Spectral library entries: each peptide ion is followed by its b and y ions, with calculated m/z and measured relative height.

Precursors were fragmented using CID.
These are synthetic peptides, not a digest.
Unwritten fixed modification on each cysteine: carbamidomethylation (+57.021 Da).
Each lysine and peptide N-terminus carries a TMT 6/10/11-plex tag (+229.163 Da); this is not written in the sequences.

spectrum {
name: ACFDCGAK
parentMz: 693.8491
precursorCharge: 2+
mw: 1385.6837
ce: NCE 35
Ion m/z	rel. int.	annotation
301.207	11	b1
376.276	36	y1
390.200	7	y5 2+
447.313	13	y2
461.238	14	b2
463.734	35	y6 2+
504.334	19	y3
543.749	6	y7 2+
608.306	19	b3
664.365	100	y4
723.333	83	b4
779.392	15	y5
883.364	6	b5
926.460	17	y6
940.385	11	b6
1011.423	18	b7
1086.491	13	y7
}

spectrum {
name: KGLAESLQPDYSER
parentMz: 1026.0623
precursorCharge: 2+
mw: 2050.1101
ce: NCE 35
Ion m/z	rel. int.	annotation
391.194	2	y3
447.701	1	y7 2+
504.243	1	y8 2+
554.257	100	y4
579.368	3	b7 2+
587.428	21	b1
612.281	7	y10 2+
643.398	20	b8 2+
644.450	9	b2
669.284	3	y5
691.924	2	b9 2+
749.438	16	b10 2+
757.534	20	b3
766.337	44	y6
828.571	19	b4
830.969	5	b11 2+
874.485	3	b12 2+
894.395	10	y7
939.006	10	b13 2+
957.613	53	b5
1007.479	20	y8
1044.645	10	b6
1094.511	35	y9
1157.729	16	b7
1223.554	9	y10
1285.788	74	b8
1294.591	11	y11
1382.841	2	b9
1407.675	5	y12
1464.697	31	y13
1497.868	94	b10
1660.931	3	b11
1747.963	3	b12
1877.006	19	b13
}

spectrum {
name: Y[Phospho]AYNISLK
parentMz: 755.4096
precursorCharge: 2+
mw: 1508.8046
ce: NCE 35
Ion m/z	rel. int.	annotation
376.276	46	y1
473.200	23	b1
489.360	26	y2
544.237	13	b2
576.392	69	y3
689.476	24	y4
707.300	100	b3
803.519	23	y5
821.343	33	b4
934.427	51	b5
966.582	25	y6
1021.459	6	b6
1037.619	28	y7
1134.543	9	b7
}